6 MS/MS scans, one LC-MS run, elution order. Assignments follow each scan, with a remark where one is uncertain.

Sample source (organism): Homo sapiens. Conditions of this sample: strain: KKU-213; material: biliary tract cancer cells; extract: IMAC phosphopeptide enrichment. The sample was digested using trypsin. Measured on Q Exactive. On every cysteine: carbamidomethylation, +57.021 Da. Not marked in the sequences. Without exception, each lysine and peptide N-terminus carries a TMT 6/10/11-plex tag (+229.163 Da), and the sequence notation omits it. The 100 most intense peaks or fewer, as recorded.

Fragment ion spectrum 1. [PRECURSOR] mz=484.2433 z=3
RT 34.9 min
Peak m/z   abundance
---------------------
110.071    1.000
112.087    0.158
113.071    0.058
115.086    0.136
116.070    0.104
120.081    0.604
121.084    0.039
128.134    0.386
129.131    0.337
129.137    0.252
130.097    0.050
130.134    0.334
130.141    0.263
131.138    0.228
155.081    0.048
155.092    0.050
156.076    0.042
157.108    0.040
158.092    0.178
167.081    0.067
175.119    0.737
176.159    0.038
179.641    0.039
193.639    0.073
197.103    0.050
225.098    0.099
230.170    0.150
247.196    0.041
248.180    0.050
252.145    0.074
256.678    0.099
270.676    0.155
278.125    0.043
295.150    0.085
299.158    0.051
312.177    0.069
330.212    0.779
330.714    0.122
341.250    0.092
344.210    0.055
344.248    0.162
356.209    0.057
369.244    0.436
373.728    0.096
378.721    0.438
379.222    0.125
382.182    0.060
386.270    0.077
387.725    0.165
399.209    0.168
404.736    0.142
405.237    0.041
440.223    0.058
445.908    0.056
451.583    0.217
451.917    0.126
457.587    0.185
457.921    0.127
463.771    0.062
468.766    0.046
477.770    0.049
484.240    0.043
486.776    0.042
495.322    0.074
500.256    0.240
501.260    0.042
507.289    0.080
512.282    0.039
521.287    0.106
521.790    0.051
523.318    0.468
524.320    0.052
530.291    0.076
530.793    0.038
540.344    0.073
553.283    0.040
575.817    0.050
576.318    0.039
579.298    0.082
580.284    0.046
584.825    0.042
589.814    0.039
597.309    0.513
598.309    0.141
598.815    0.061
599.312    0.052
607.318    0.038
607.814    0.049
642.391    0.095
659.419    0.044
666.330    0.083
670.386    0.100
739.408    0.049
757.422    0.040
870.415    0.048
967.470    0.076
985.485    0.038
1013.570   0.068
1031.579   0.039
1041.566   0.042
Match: RPGFS[Phospho]PTSHR
Chance of being right: 0.99
Taxon: Homo sapiens; Neutral mass: 1449.708 Da
Matched peaks:
y1 +R: 175.12
y2 +H: 312.18
y3 +S: 399.21
y4 +T: 500.26
y5 +P: 597.31
y5^2: 299.16
b1 +R: 386.27
b1^2: 193.64
b3 +PG: 540.34
b3^2: 270.68
b4^2 +F: 344.21
y1-H2O: 157.11
y1-NH3: 158.09
y2-NH3: 295.15
y3-NH3: 382.18
y5-H2O: 579.30
y5-NH3: 580.28
y6-H3PO4: 666.33
y8-H3PO4: 870.42
y9-H3PO4: 967.47
b3-NH3: 523.32
b4-NH3: 670.39
b5-H3PO4^2: 378.72
b7-H3PO4^2: 477.77
b8-H3PO4: 1041.57
b8-H3PO4^2: 521.29
b9-H3PO4^2: 589.81
p-H3PO4^3: 451.58
p^3: 484.24
internal PG: 155.08
internal SH-CO: 197.10
internal SH: 225.10
immonium H: 110.07
immonium R-NH3: 112.09
immonium F: 120.08
tag ion: 230.17
reporter ion: 128.13
reporter ion: 129.13
reporter ion: 129.14
reporter ion: 130.13
reporter ion: 130.14
reporter ion: 131.14
immonium F 13C: 121.08
b5-H3PO4^2 13C: 379.22
p-H3PO4^3 13C: 451.92
y4 13C: 501.26
b8-H3PO4^2 13C: 521.79
b3-NH3 13C: 524.32
y5 13C: 598.31
y5 13C2: 599.31

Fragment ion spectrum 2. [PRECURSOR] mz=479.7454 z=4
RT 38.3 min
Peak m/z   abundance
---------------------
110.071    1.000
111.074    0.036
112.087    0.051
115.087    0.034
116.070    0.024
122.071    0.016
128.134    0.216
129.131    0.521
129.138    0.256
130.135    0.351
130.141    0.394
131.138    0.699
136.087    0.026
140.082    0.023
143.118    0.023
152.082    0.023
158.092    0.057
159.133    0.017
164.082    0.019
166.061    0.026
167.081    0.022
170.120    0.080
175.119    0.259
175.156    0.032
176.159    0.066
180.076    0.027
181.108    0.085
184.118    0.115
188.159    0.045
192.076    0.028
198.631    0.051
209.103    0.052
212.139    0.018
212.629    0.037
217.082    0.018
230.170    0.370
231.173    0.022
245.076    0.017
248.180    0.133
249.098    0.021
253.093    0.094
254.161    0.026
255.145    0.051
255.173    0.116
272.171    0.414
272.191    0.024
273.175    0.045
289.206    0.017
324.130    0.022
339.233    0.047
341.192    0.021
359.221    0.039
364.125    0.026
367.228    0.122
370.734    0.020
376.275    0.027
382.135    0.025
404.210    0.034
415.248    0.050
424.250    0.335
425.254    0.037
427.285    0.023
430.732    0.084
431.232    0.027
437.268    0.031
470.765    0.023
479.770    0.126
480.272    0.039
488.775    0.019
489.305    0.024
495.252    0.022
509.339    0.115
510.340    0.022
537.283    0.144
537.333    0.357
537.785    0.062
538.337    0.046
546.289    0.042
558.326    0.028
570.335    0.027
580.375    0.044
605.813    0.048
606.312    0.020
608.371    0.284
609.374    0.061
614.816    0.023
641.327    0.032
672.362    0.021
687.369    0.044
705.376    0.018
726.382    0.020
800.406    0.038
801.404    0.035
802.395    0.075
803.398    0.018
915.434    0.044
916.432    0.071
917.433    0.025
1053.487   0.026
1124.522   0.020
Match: HGLAHDEMKS[Phospho]PR
Chance of being right: 0.99
Taxon: Homo sapiens; Neutral mass: 1914.952 Da
Matched peaks:
y1 +R: 175.12
y2 +P: 272.17
b1 +H: 367.23
b1^2: 184.12
b2 +G: 424.25
b2^2: 212.63
b3 +L: 537.33
b4 +A: 608.37
b6^2 +HD: 430.73
b7^2 +E: 495.25
y1-NH3: 158.09
y2-H2O: 254.16
y2-NH3: 255.15
y3-H3PO4: 341.19
y5-H3PO4^2: 415.25
y7-H3PO4^2: 537.28
y8-H3PO4^2: 605.81
y9-H3PO4^2: 641.33
y11-H3PO4^2: 726.38
a1: 339.23
a3: 509.34
a4: 580.38
internal AH-CO: 181.11
internal AH: 209.10
internal DE-CO: 217.08
internal DE: 245.08
internal HD: 253.09
internal AHD: 324.13
internal HDE-H2O: 364.13
internal HDE: 382.14
internal MK: 489.31
immonium H: 110.07
immonium R-NH3: 112.09
tag ion: 230.17
reporter ion: 128.13
reporter ion: 129.13
reporter ion: 129.14
reporter ion: 130.14
reporter ion: 130.14
reporter ion: 131.14
immonium H 13C: 111.07
tag ion 13C: 231.17
y2 13C: 273.18
b2 13C: 425.25
b6^2 13C: 431.23
a3 13C: 510.34
y7-H3PO4^2 13C: 537.79
b3 13C: 538.34
y8-H3PO4^2 13C: 606.31
b4 13C: 609.37

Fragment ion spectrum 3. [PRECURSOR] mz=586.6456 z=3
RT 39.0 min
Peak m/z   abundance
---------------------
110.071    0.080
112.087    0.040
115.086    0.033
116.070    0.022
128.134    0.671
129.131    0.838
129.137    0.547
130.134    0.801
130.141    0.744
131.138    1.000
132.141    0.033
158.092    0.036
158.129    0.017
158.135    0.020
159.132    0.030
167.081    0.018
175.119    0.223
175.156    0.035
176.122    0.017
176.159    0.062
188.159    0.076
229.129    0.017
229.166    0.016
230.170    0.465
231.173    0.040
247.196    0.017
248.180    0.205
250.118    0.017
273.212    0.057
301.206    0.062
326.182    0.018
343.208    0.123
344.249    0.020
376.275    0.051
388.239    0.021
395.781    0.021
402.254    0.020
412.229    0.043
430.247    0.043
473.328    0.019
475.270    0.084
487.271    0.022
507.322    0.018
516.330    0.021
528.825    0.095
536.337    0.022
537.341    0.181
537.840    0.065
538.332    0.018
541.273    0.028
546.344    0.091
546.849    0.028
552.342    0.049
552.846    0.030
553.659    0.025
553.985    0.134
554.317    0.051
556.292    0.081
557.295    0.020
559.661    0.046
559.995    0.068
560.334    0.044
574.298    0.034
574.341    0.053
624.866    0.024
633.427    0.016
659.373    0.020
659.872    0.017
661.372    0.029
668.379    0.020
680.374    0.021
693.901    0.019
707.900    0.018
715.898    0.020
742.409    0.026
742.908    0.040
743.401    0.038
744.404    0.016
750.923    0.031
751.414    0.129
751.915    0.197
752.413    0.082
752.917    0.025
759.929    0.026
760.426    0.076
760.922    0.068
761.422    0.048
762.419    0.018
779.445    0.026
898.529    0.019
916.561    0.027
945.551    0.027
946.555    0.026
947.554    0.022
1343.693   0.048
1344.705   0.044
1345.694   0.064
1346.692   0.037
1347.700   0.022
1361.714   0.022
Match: ASSVSTKES[Phospho]PAR
Chance of being right: 0.98
Taxon: Homo sapiens; Neutral mass: 1756.915 Da
Matched peaks:
y1 +R: 175.12
y3 +PA: 343.21
b1 +A: 301.21
b2 +S: 388.24
b3 +S: 475.27
b4 +V: 574.34
b5 +S: 661.37
b8^2 +TKE: 624.87
y1-NH3: 158.09
y2-NH3: 229.13
y3-NH3: 326.18
y4-H3PO4: 412.23
y5-H3PO4: 541.27
y6-H3PO4: 898.53
y11-H3PO4^2: 680.37
b9-H3PO4^2: 659.37
b10-H3PO4^2: 707.90
a1: 273.21
a4: 546.34
p-H3PO4^3: 553.99
immonium R-NH3: 112.09
tag ion: 230.17
reporter ion: 128.13
reporter ion: 129.13
reporter ion: 129.14
reporter ion: 130.13
reporter ion: 130.14
reporter ion: 131.14
reporter ion 13C: 132.14
y1 13C: 176.12
tag ion 13C: 231.17
p-H3PO4^3 13C: 554.32
b9-H3PO4^2 13C: 659.87

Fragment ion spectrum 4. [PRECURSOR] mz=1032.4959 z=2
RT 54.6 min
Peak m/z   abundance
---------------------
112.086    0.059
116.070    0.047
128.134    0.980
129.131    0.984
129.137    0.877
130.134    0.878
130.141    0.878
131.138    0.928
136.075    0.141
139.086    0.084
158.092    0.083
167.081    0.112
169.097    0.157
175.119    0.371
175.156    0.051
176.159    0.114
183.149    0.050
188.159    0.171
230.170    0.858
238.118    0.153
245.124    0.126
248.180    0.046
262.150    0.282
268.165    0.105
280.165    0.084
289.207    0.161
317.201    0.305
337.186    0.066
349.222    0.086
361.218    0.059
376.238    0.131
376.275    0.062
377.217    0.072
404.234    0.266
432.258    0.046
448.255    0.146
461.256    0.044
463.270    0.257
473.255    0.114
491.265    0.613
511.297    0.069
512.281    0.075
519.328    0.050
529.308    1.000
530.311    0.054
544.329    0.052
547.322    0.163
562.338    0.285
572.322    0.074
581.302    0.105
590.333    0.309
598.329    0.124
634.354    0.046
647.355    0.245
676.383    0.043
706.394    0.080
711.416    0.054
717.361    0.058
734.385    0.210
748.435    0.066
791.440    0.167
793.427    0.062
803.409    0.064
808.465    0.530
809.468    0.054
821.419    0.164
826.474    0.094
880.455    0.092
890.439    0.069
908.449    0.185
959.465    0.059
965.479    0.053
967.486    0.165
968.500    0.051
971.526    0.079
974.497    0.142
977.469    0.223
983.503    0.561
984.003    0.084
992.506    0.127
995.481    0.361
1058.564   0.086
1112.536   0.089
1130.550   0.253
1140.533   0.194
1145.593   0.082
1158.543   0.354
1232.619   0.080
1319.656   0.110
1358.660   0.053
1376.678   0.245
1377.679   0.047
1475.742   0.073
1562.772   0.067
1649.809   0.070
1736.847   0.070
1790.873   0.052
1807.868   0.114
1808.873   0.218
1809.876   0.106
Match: SSSVGSSSSYPIS[Phospho]PAVSR
Chance of being right: 0.99
Taxon: Homo sapiens; Neutral mass: 2062.977 Da
Matched peaks:
y1 +R: 175.12
y2 +S: 262.15
y3 +V: 361.22
y4 +A: 432.26
y5 +P: 529.31
b1 +S: 317.20
b2 +S: 404.23
b3 +S: 491.27
b4 +V: 590.33
b5 +G: 647.36
b6 +S: 734.39
b7 +S: 821.42
b8 +S: 908.45
b9 +S: 995.48
b10 +Y: 1158.54
y1-NH3: 158.09
y2-NH3: 245.12
y5-H2O: 511.30
y5-NH3: 512.28
y6-H3PO4: 598.33
y7-H3PO4: 711.42
y8-H3PO4: 808.47
y9-H3PO4: 971.53
y10-H3PO4: 1058.56
y11-H3PO4: 1145.59
y12-H3PO4: 1232.62
y13-H3PO4: 1319.66
y14-H3PO4: 1376.68
y15-H3PO4: 1475.74
y16-H3PO4: 1562.77
y17-H3PO4: 1649.81
b3-H2O: 473.26
b4-H2O: 572.32
b7-H2O: 803.41
b8-H2O: 890.44
b9-H2O: 977.47
b10-H2O: 1140.53
a1: 289.21
a2: 376.24
a3: 463.27
a4: 562.34
a6: 706.39
a7: 793.43
a8: 880.46
a9: 967.49
a10: 1130.55
p-H3PO4^2: 983.50
internal PA: 169.10
internal PAV: 268.17
immonium R-NH3: 112.09
immonium Y: 136.08
tag ion: 230.17
reporter ion: 128.13
reporter ion: 129.13
reporter ion: 129.14
reporter ion: 130.13
reporter ion: 130.14
reporter ion: 131.14
y5 13C: 530.31
y8-H3PO4 13C: 809.47
p-H3PO4^2 13C: 984.00
y14-H3PO4 13C: 1377.68

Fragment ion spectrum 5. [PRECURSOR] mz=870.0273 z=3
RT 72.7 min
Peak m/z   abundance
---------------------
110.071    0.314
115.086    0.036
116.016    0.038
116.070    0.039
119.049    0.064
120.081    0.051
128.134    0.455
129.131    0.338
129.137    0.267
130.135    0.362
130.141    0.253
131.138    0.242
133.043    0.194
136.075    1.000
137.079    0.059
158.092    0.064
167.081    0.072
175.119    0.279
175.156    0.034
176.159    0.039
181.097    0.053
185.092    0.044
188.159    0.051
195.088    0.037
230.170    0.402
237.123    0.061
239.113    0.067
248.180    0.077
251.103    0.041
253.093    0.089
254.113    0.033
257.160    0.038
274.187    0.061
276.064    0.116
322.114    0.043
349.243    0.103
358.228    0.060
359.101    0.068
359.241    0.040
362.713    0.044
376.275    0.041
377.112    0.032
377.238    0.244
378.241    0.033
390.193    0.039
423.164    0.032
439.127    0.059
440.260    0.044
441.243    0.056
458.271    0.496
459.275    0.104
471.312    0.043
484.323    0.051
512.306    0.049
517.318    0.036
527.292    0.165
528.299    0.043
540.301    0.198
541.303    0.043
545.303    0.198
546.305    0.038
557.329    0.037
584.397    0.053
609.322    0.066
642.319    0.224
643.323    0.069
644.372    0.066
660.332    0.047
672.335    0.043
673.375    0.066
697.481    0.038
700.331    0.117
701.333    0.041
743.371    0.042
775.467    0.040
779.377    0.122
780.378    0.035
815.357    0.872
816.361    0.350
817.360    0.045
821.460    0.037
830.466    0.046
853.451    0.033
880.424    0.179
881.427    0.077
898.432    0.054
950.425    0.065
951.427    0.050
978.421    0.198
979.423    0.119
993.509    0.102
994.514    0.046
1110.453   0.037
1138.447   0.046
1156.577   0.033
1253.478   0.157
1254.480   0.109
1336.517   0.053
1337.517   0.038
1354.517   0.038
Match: FYCDYCDTYLTHDS[Phospho]PSVR
Chance of being right: 0.75
Not ruled out: FYCDYCDTYLT[Phospho]HDSPSVR, 0.20
The peaks do not settle the modification site.
Taxon: Homo sapiens; Neutral mass: 2607.060 Da
Matched peaks (best match):
y1 +R: 175.12
y2 +V: 274.19
y4 +PS: 458.27
b1 +F: 377.24
b2 +Y: 540.30
b3 +C: 700.33
b4 +D: 815.36
b5 +Y: 978.42
b6 +C: 1138.45
b7 +D: 1253.48
b8 +T: 1354.52
y1-NH3: 158.09
y2-NH3: 257.16
y4-H2O: 440.26
y4-NH3: 441.24
y5-H3PO4: 527.29
y6-H3PO4: 642.32
y7-H3PO4: 779.38
y7-H3PO4^2: 390.19
y8-H3PO4: 880.42
y9-H3PO4: 993.51
y10-H3PO4: 1156.58
b8-H2O: 1336.52
a1: 349.24
a2: 512.31
a3: 672.34
a5: 950.43
a6: 1110.45
internal PS-H2O: 167.08
internal PS: 185.09
internal TH: 239.11
internal HD: 253.09
internal CD: 276.06
internal CDT-H2O: 359.10
internal CDT: 377.11
internal YCD: 439.13
immonium H: 110.07
immonium F: 120.08
immonium C(cam): 133.04
immonium Y: 136.08
tag ion: 230.17
reporter ion: 128.13
reporter ion: 129.13
reporter ion: 129.14
reporter ion: 130.14
reporter ion: 130.14
reporter ion: 131.14
immonium Y 13C: 137.08
b1 13C: 378.24
y4 13C: 459.28
y5-H3PO4 13C: 528.30
b2 13C: 541.30
y6-H3PO4 13C: 643.32
b3 13C: 701.33
y7-H3PO4 13C: 780.38
b4 13C: 816.36
b4 13C2: 817.36
y8-H3PO4 13C: 881.43
a5 13C: 951.43
b5 13C: 979.42
y9-H3PO4 13C: 994.51
b7 13C: 1254.48
b8-H2O 13C: 1337.52

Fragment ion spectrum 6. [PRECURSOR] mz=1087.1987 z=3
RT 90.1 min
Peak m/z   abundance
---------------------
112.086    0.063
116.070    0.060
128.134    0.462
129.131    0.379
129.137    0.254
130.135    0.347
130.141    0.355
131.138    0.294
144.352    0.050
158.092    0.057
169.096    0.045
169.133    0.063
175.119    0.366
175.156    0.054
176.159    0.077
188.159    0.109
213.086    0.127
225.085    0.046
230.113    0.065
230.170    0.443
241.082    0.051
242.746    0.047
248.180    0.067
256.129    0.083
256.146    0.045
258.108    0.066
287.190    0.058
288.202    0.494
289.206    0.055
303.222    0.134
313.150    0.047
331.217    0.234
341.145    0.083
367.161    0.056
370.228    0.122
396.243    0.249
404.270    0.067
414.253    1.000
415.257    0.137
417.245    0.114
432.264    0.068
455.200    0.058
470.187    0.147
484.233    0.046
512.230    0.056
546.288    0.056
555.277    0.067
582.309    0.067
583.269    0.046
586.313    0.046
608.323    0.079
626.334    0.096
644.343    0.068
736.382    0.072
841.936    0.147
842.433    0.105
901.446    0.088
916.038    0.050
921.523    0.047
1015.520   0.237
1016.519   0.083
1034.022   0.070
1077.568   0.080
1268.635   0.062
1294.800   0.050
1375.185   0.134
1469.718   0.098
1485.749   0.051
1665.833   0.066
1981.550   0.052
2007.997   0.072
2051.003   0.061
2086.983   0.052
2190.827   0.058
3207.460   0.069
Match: TT[Phospho]PDQELVPASEPVWERPWSVEEIR
Chance of being right: 0.60
Not ruled out: TTPDQELVPAS[Phospho]EPVWERPWSVEEIR, 0.25
The peaks do not settle the modification site.
Taxon: Homo sapiens; Neutral mass: 3258.574 Da
Matched peaks (best match):
y1 +R: 175.12
y2 +I: 288.20
y3 +E: 417.25
y4 +E: 546.29
y8: 1015.52
y9^2 +R: 586.31
y13^2: 841.94
y17^2: 1034.02
y21^2: 1268.64
b1 +T: 331.22
b2 +T[Phospho]: 512.23
y1-NH3: 158.09
y7-NH3: 901.45
y11-NH3: 1469.72
y13-NH3: 1665.83
b2-H3PO4: 414.25
b4-H3PO4: 626.33
a1: 303.22
a2: 484.23
internal PA: 169.10
internal PD: 213.09
internal QE-CO: 230.11
internal PAS: 256.13
internal QE: 258.11
internal PDQ: 341.15
internal PDQE: 470.19
internal PDQEL: 583.27
immonium R-NH3: 112.09
tag ion: 230.17
reporter ion: 128.13
reporter ion: 129.13
reporter ion: 129.14
reporter ion: 130.14
reporter ion: 130.14
reporter ion: 131.14
y2 13C: 289.21
b2-H3PO4 13C: 415.26
y13^2 13C: 842.43
y8 13C: 1016.52